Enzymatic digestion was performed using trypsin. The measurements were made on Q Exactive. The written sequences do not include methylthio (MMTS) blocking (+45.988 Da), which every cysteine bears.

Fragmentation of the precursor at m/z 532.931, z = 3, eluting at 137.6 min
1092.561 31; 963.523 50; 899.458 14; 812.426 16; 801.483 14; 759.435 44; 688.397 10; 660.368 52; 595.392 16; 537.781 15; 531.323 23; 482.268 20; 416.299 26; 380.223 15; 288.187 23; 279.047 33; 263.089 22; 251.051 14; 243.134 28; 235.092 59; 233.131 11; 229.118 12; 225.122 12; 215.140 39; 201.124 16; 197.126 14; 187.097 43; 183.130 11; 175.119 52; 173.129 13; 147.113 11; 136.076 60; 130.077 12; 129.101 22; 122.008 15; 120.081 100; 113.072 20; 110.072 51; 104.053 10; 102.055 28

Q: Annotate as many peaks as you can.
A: 175.12 -> y1+, 416.30 -> y3+, 531.32 -> y4+, 660.37 -> y5+, 759.44 -> y6+, 380.22 -> y6++, 963.52 -> y8+, 482.27 -> y8++, 1092.56 -> y9+, 263.09 -> b2+, 537.78 -> y9-H2O++, 235.09 -> a2+, 201.12 -> int(VE-CO), 215.14 -> int(EL-CO), 225.12 -> int(EL-H2O), 229.12 -> int(VE), 243.13 -> int(EL), 251.05 -> int(CE-CO), 279.05 -> int(CE), 102.06 -> imm. E, 120.08 -> imm. F

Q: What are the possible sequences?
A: LCELEGFVEDLKR
P(correct): 0.99